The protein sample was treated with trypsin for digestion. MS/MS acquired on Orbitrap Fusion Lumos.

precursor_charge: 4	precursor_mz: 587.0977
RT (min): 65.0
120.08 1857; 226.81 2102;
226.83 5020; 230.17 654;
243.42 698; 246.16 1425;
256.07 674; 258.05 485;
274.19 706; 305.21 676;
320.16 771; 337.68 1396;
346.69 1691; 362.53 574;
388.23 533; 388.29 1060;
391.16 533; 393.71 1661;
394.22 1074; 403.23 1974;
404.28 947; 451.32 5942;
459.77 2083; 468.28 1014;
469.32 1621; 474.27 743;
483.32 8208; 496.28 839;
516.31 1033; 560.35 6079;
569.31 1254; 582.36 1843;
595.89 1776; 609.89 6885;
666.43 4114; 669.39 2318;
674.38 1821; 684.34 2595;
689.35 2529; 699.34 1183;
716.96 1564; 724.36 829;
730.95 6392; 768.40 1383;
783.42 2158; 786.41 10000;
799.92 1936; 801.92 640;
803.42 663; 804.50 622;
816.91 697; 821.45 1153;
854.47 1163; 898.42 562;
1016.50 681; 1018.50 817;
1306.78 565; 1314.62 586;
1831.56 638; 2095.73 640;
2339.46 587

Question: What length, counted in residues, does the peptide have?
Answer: Length: 16 residues.

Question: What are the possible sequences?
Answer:
1. [TMTpro]-VEK[TMTpro]PGVLEVPTAENVR (0.99)

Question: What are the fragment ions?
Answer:
  274.19 y2
  305.21 intact tag
  388.23 y3
  393.71 y7 2+
  404.28 b1
  483.32 b3 2+
  496.28 int PGVLE
  560.35 b5 2+
  609.89 b6 2+
  666.43 b7 2+
  689.35 y6
  730.95 b8 2+
  768.40 y7-H2O
  786.41 y7

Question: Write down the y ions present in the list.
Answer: y2, y3, y6 and y7.

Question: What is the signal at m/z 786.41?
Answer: Identity of m/z 786.41: y7 - the last 7 residues (PTAENVR), charge 1+.